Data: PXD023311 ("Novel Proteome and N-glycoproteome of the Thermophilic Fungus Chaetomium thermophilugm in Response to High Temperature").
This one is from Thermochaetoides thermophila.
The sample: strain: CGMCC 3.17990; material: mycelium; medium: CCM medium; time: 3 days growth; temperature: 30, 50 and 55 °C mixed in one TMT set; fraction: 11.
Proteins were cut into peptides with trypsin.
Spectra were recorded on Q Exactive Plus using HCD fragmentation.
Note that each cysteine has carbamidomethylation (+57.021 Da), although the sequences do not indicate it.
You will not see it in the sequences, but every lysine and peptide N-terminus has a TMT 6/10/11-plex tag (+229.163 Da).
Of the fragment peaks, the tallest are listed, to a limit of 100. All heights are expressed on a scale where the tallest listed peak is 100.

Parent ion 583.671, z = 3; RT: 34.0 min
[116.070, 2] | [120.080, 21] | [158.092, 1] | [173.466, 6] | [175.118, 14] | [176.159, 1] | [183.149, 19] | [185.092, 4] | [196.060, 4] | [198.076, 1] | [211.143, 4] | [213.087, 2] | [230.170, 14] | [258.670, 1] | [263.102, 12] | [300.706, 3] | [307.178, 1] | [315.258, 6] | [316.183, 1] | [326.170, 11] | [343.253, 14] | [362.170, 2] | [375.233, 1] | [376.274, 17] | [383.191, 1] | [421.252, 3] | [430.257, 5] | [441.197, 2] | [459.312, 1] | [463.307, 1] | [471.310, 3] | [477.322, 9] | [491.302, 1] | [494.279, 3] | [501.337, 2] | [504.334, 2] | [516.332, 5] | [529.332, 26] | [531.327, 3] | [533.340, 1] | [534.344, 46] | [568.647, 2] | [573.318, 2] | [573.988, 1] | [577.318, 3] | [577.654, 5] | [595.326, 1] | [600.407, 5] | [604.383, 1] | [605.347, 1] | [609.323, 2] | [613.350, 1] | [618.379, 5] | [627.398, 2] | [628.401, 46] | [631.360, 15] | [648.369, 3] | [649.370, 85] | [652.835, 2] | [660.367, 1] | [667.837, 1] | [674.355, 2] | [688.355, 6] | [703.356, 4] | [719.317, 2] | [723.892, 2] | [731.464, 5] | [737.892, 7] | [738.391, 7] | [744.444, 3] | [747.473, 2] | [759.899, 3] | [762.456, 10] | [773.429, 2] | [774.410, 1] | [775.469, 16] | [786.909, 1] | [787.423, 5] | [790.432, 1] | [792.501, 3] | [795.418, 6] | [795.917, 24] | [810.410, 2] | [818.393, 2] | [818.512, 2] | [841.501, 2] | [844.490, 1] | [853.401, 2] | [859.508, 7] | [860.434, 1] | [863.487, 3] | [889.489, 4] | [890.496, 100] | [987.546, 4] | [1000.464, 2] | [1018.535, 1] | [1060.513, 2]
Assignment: IWVFDPIDGTK - 0.99
Modifications: only the fixed ones | Formula: C78[13C]8H131N15[15N]2O21 | Intensity explained: 74% | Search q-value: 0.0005 | Protein: Uncharacterized protein (CTHT_0007660, G0RYR8) | Taxon: Chaetomium thermophilum | Measured neutral mass: 1747.991 Da
Explained peaks:
376.27 → y1
477.32 → y2
534.34 → y3
649.37 → y4
762.46 → y5
859.51 → y6
430.26 → y6²⁺
343.25 → b1
529.33 → b2
628.40 → b3
775.47 → b4
890.50 → b5
987.55 → b6
459.31 → y2-H2O
516.33 → y3-H2O
258.67 → y3-H2O²⁺
631.36 → y4-H2O
316.18 → y4-H2O²⁺
744.44 → y5-H2O
841.50 → y6-H2O
421.25 → y6-H2O²⁺
315.26 → a1
501.34 → a2
600.41 → a3
747.47 → a4
183.15 → internal PI-CO
185.09 → internal DP-CO
211.14 → internal PI
213.09 → internal DP
263.10 → internal FD
326.17 → internal DPI
362.17 → internal VFD
383.19 → internal PIDG
441.20 → internal DPID
120.08 → imm F
230.17 → cleaved tag